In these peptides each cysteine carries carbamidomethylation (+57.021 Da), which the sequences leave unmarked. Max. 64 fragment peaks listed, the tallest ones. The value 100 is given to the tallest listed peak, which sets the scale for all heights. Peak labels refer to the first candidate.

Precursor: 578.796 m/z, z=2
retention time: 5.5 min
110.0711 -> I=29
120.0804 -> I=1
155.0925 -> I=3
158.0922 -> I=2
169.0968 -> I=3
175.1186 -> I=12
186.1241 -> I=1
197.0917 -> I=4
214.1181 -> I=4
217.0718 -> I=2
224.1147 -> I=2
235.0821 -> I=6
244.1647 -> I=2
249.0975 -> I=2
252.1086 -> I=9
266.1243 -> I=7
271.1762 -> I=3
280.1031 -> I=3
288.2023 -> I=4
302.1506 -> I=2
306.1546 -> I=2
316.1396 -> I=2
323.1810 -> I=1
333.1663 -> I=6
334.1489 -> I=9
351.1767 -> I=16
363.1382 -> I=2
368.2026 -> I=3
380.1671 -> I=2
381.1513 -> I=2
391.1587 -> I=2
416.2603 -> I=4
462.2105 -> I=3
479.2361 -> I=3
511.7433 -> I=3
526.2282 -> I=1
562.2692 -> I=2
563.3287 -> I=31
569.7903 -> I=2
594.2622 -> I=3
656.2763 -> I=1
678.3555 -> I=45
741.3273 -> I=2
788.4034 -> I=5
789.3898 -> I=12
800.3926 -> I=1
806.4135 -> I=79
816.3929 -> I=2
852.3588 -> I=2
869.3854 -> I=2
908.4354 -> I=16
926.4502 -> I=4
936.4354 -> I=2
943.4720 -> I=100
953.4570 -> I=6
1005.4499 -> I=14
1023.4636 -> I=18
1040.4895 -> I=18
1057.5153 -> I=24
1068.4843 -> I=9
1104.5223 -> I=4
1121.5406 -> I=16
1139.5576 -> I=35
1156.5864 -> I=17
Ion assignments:
110.0711 → H immonium
120.0804 → F immonium
158.0922 → y1-NH3
175.1186 → y1
186.1241 → a2
197.0917 → b2-NH3
214.1181 → b2
224.1147 → int(NH-CO)
252.1086 → int(NH)
266.1243 → int(HQ)
271.1762 → y2-NH3
288.2023 → y2
323.1810 → a3
333.1663 → b3-H2O
334.1489 → b3-NH3
351.1767 → b3
380.1671 → int(NHQ)
381.1513 → int(HQD)
391.1587 → int(QDF)
416.2603 → y3
462.2105 → b4-NH3
479.2361 → b4
563.3287 → y4
569.7903 → p-H2O++
594.2622 → b5
678.3555 → y5
741.3273 → b6
788.4034 → y6-H2O
789.3898 → y6-NH3
806.4135 → y6
852.3588 → b7-NH3
869.3854 → b7
926.4502 → y7-NH3
943.4720 → y7
1040.4895 → y8-NH3
1057.5153 → y8
1156.5864 → p
Likeliest peptide: VNHQDFQLR
How sure: near certain
Modified residues: none | Elemental formula: C50H77N17O15 | Theoretical neutral mass: 1155.5785 Da | Share of listed intensity explained: 74% | Bond coverage: 8 of 8 | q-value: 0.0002 | Order taken from the database: none

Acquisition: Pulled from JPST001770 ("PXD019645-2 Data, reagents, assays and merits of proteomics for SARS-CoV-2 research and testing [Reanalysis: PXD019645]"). The digest was prepared with trypsin. The data come from Orbitrap Fusion Lumos.